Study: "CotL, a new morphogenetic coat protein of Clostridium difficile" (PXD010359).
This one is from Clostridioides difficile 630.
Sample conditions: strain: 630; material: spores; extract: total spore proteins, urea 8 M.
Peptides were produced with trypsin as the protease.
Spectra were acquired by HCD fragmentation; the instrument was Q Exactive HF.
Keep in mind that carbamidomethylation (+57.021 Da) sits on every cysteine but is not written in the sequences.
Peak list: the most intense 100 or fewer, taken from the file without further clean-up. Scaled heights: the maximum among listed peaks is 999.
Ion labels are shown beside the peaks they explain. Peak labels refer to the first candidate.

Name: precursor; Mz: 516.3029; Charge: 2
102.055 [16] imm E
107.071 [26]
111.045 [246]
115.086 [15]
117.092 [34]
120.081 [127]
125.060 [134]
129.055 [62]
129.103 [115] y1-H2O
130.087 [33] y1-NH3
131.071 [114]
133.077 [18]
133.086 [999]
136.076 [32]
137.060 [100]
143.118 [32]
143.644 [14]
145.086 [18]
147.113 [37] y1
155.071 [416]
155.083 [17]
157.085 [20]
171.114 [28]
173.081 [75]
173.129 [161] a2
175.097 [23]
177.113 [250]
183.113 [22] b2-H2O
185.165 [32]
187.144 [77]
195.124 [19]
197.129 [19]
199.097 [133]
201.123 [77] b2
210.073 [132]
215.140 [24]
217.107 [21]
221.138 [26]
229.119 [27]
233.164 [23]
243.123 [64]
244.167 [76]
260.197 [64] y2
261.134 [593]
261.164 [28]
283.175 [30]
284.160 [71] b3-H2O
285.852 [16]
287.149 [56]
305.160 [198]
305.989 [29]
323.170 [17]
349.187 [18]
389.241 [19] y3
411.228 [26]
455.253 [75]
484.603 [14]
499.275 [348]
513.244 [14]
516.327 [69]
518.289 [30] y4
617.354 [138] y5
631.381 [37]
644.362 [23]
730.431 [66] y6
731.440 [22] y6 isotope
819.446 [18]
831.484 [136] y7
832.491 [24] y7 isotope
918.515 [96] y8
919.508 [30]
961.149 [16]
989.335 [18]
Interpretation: LSTLVEELK
Probability: 99%
Theoretical neutral mass: 1030.5910 Da
Mass error: +0.2 ppm
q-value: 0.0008
From protein: Histidine--tRNA ligase (hisS, Q183H5)
Location: 409-417
Organism: Clostridioides difficile
Order taken from the database: none